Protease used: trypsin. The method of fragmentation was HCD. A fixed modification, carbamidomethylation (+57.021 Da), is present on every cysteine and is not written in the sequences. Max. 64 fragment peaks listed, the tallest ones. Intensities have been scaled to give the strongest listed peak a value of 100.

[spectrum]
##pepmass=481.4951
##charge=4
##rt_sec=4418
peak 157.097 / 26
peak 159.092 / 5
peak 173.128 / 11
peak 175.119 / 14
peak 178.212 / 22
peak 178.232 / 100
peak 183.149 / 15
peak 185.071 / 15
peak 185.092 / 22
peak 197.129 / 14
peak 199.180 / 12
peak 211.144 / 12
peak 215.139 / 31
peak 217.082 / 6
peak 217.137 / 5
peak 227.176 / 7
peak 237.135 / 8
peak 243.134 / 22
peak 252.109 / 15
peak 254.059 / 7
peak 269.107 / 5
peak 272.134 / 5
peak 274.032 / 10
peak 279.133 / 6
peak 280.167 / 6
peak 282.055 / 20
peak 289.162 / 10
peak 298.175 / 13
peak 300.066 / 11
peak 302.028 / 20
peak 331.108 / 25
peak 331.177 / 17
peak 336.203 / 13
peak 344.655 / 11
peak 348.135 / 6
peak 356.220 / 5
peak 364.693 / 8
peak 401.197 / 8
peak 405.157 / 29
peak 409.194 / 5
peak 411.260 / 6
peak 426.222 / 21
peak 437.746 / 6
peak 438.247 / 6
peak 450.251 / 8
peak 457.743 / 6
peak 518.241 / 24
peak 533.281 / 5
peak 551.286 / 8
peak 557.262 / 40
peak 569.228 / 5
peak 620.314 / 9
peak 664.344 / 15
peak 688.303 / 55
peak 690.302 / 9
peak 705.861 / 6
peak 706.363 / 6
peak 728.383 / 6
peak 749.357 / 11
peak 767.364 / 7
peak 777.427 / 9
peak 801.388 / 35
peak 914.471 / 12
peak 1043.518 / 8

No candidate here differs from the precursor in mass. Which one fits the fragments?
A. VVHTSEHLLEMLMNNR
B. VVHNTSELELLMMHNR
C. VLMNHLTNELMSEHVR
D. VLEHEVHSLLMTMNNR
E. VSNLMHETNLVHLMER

B - VVHNTSELELLMMHNR.

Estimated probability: 99%
Peaks accounted for: [(175.119, "y1"), (272.134, "y2-NH3"), (279.133, "y4++"), (289.162, "y2"), (336.203, "b3"), (344.655, "y5++"), (356.220, "internal-LEL"), (401.197, "y6++"), (409.194, "y3-NH3"), (426.222, "y3"), (450.251, "b4"), (457.743, "y7++"), (533.281, "b5-H2O"), (557.262, "y4"), (620.314, "b6-H2O"), (688.303, "y5"), (749.357, "b7-H2O"), (767.364, "b7"), (801.388, "y6"), (914.471, "y7"), (1043.518, "y8")]